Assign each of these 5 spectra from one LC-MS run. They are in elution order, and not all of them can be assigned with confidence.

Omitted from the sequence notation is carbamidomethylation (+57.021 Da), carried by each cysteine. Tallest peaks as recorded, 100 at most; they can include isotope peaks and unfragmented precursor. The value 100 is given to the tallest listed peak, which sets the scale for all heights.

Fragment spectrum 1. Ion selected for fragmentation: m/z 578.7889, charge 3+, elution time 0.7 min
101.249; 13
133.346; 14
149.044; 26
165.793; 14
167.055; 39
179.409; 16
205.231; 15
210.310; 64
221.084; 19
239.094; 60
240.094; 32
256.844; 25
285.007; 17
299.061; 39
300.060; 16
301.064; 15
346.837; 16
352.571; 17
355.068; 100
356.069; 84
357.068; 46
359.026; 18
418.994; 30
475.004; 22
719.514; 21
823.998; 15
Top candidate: unknown

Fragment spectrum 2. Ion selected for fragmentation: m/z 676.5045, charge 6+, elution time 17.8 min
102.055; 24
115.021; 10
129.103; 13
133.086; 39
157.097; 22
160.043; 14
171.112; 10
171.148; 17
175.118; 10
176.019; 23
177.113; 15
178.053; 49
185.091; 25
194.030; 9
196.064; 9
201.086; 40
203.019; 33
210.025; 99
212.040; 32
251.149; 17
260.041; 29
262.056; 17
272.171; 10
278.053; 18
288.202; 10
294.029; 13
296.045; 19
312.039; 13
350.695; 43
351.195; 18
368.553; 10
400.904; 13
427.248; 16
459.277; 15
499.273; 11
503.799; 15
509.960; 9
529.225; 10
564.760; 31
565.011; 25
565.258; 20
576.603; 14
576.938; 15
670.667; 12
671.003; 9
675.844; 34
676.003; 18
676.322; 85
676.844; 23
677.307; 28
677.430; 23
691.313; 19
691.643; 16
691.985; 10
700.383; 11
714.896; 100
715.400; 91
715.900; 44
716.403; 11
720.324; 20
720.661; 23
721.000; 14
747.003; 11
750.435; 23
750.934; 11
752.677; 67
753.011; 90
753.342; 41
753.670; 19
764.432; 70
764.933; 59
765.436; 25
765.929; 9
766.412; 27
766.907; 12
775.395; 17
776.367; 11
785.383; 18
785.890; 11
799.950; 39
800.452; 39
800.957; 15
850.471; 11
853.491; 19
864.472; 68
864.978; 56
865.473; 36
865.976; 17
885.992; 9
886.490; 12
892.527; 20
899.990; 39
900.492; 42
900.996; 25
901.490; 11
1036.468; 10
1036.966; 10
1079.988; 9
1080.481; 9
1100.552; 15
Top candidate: FIPRPRPAAPPPMVAEAPSGGTEPGSEGERAEDSGQRPR
Chance of being right: 0.90
Monoisotopic mass: 4052.9875 Da | Taxon: Mus musculus | Order not shown by the fragments: F1-A9, P12-M13, G20-E23, P24-D33, S34-R37
Interpreted peaks: 714.896 [b13++]; 715.400 [b13++ M+1]; 753.011 [y22+++ M+1]; 764.432 [b14++]; 864.472 [b16++]; 752.677 [y22+++]; 764.933 [b14++ M+1]; 864.978 [b16++ M+1]; 715.900 [b13++ M+2]; 350.695 [y6++]; 900.492 [b17++ M+1]; 753.342 [y22+++ M+2]; 800.452 [b15++ M+1]; 899.990 [b17++]; 799.950 [b15++]; 865.473 [b16++ M+2]; 900.996 [b17++ M+2]; 765.436 [b14++ M+2]; 102.055 [immonium E]; 720.661 [y21+++ M+1]; 750.435 [b6-NH3+]; 720.324 [y21+++]; 753.670 [y22+++ M+3]; 691.313 [y20+++]; 351.195 [y6++ M+1]; 865.976 [b16++ M+3]; 691.643 [y20+++ M+1]; 459.277 [b8-H2O++]; 503.799 [b9++]; 576.938 [y16+++ M+1]; 800.957 [b15++ M+2]; 721.000 [y21+++ M+2]; 576.603 [y16+++]; 400.904 [b11+++]; 901.490 [b17++ M+3]; 700.383 [y6+]; 716.403 [b13++ M+3]; 529.225 [int. PSGGTE]; 175.118 [y1+]; 368.553 [b10+++]; 272.171 [y2+]; 1036.468 [y20++]; 1036.966 [y20++ M+1]; 1080.481 [y21++ M+1]; 509.960 [b14+++]; 1079.988 [y21++]

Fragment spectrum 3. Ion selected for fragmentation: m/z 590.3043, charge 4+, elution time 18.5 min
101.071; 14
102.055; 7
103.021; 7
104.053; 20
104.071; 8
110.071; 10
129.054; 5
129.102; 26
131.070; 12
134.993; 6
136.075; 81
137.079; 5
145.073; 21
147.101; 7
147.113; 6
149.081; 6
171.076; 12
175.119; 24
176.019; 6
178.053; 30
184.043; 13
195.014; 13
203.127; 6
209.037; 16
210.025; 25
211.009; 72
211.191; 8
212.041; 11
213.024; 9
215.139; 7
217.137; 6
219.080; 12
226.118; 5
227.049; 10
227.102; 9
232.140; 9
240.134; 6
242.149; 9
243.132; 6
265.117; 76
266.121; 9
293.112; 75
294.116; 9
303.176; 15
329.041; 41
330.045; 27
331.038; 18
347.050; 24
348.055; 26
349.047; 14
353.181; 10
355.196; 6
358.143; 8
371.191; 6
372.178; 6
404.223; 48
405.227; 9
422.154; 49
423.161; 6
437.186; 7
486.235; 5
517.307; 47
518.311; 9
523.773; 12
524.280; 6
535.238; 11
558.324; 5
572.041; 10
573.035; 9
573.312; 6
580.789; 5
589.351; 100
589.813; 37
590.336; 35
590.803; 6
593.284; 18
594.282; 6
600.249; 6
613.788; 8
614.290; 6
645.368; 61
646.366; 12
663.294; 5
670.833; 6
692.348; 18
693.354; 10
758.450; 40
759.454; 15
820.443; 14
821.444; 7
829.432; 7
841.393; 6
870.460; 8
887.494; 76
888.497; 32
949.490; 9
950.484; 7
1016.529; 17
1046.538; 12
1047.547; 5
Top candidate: no reliable match

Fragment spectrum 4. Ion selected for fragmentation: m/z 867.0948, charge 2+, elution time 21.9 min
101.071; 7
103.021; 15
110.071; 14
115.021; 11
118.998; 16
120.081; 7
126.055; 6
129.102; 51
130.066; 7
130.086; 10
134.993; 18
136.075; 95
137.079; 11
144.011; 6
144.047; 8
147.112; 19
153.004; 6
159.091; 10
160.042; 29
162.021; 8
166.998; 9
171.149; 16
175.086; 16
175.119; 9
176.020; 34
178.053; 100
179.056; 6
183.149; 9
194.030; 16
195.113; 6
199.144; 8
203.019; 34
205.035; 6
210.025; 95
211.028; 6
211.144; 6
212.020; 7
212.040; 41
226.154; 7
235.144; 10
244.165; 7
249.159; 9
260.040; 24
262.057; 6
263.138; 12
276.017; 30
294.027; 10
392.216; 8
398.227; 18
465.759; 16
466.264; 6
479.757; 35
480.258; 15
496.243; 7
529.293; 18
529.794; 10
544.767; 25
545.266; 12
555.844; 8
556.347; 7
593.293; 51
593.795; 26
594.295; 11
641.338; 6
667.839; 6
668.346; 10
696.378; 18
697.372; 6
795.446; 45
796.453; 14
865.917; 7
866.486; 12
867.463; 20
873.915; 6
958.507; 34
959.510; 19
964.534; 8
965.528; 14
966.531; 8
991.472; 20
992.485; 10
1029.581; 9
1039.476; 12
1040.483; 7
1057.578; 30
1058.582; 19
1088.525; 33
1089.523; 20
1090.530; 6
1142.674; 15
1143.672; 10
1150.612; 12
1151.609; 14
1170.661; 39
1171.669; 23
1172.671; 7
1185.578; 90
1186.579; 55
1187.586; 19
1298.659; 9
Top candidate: unidentified

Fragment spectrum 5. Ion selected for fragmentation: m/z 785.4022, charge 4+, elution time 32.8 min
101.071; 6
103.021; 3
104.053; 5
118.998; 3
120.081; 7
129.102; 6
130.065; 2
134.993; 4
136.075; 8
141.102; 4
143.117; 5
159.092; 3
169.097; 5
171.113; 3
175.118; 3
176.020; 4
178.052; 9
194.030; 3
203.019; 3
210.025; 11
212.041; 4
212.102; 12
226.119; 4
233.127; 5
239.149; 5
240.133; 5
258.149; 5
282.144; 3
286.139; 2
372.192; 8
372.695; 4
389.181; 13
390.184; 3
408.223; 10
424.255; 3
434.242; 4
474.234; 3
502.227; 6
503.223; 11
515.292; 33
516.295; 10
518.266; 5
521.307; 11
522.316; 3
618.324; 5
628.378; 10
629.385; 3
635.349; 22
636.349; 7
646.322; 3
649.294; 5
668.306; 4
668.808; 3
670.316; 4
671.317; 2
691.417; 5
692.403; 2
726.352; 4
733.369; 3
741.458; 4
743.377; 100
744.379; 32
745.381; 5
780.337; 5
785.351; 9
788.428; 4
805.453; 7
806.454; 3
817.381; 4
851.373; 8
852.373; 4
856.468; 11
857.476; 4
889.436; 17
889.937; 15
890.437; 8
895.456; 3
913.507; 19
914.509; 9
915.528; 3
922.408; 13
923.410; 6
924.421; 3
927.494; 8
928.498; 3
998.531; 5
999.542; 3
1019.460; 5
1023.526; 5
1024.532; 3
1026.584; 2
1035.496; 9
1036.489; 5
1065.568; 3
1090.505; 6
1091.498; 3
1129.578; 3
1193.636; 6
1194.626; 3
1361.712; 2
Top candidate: AVPNPVINPYQPAPPSGYFMAAIPQTQNR
Chance of being right: 0.99
Monoisotopic mass: 3137.5757 Da | Taxon: Mus musculus | Order not shown by the fragments: A1-V2, P3-I7, P9-Y10, P12-A13, P14-F19, T26-N28
Interpreted peaks: 743.377 [y6+]; 744.379 [y6+ M+1]; 635.349 [int. PNPVIN]; 889.436 [y16++]; 889.937 [y16++ M+1]; 389.181 [int. PYQ]; 521.307 [int. PNPVI]; 503.223 [int. NPYQ]; 856.468 [y7+]; 408.223 [int. VPNP]; 927.494 [y8+]; 372.192 [y6++]; 890.437 [y16++ M+2]; 136.075 [immonium Y]; 120.081 [immonium F]; 805.453 [b8+]; 636.349 [int. PNPVIN M+1]; 502.227 [int. PPSGY]; 101.071 [immonium Q]; 1193.636 [b11+]; 649.294 [int. PPSGYF]; 998.531 [y9+]; 745.381 [y6+ M+2]; 518.266 [y4+]; 104.053 [immonium M]; 143.117 [a2+]; 691.417 [b7+]; 726.352 [y6-NH3+]; 372.695 [y6++ M+1]; 857.476 [y7+ M+1]; 788.428 [b8-NH3+]; 171.113 [b2+]; 646.322 [y5+]; 390.184 [int. PYQ M+1]; 175.118 [y1+]; 424.255 [int. NPVI]; 806.454 [b8+ M+1]; 928.498 [y8+ M+1]; 999.542 [y9+ M+1]; 1129.578 [y10+]; 282.144 [int. PPS]; 1065.568 [b10+]; 1361.712 [b13+]

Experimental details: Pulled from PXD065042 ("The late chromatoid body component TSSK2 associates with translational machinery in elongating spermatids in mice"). Sampled organism(s): Mus musculus. Sample details: strain: C57BL/6; material: testis lysate; treatment: anti-TSSK2 immunoprecipitation; extract: co-immunoprecipitation on Protein G beads. The proteins underwent trypsin digestion. Fragmentation was carried out by HCD, with Q Exactive HF as the instrument.